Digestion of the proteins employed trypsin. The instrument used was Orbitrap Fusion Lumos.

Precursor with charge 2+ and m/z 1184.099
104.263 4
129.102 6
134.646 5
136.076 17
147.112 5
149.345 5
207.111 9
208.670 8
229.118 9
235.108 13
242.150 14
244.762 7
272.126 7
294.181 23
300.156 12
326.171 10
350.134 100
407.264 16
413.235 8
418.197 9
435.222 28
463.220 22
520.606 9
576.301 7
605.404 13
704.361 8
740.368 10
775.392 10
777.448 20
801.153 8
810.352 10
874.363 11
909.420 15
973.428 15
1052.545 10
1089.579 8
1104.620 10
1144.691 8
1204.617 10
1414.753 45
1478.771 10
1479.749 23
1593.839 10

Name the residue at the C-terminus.
K (lysine).

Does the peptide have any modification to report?
Yes, it is modified: oxidation on M15.

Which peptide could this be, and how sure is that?
YADLLQANPLDTGAM[Oxidation]GDVVIFK
Confidence: 99%

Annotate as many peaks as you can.
129.10 (y1-H2O) | 136.08 (immonium Y) | 147.11 (y1) | 207.11 (a2) | 229.12 (DL internal) | 235.11 (b2) | 242.15 (LQ internal) | 272.13 (GDV internal) | 294.18 (y2) | 300.16 (ADL internal) | 326.17 (PLD internal) | 350.13 (b3) | 407.26 (y3) | 435.22 (a4) | 463.22 (b4) | 576.30 (b5) | 605.40 (y5) | 704.36 (b6) | 775.39 (b7) | 777.45 (y7) | 1052.55 (y10) | 1204.62 (y12-CH4SO) | 1414.75 (y14-CH4SO) | 1478.77 (y14)

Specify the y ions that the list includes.
y1, y2, y3, y5, y7, y10 and y14.

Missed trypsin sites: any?
None.

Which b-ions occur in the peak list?
b2, b3, b4, b5, b6 and b7.

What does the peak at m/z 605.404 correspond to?
Peak m/z 605.404 -> y5: the last 5 residues (VVIFK), charge 1+.